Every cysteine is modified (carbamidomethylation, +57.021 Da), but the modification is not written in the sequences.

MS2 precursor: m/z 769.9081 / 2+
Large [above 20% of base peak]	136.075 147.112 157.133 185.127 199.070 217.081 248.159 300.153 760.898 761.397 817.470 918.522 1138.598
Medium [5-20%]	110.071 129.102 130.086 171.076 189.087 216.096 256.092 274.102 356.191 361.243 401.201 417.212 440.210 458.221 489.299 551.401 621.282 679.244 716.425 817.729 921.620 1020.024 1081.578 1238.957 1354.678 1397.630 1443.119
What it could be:
1. LADTGYTTNLQLTK [secure]
Monoisotopic mass: 1537.7988 Da; Mass error: +1.9 ppm; Backbone bonds with an ion: 11 of 13; Organism: Brugia malayi; Precursor neutral mass: 1537.802 Da; Residues the ladder does not order: L1-A2, N9-L10
Annotated peaks: 136.08 is immonium Y, 918.52 is y8, 157.13 is a2, 185.13 is b2, 248.16 is y2, 1138.60 is y10, 300.15 is b3, 817.47 is y7, 761.40 is prec-NH3(2+), 199.07 is int. DT-H2O, 147.11 is y1, 760.90 is prec-H2O(2+), 217.08 is int. DT, 361.24 is y3, 1354.68 is y12, 274.10 is int. DTG, 130.09 is y1-NH3, 129.10 is y1-H2O, 716.43 is y6, 256.09 is int. DTG-H2O, 489.30 is y4, 621.28 is b6, 1081.58 is y9, 216.10 is int. TN, 458.22 is b5, 356.19 is int. NLQ, 401.20 is b4, 189.09 is int. DT-CO, 440.21 is b5-H2O

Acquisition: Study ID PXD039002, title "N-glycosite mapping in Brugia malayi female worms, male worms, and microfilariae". The sample was prepared from Brugia malayi. Conditions of this sample: material: whole worms; time: adult female; treatment: PNGase F deglycosylation in 18O water; extract: total tryptic peptides (no enrichment). enzyme=trypsin. Tandem mass spectra were obtained on Q Exactive by means of HCD fragmentation.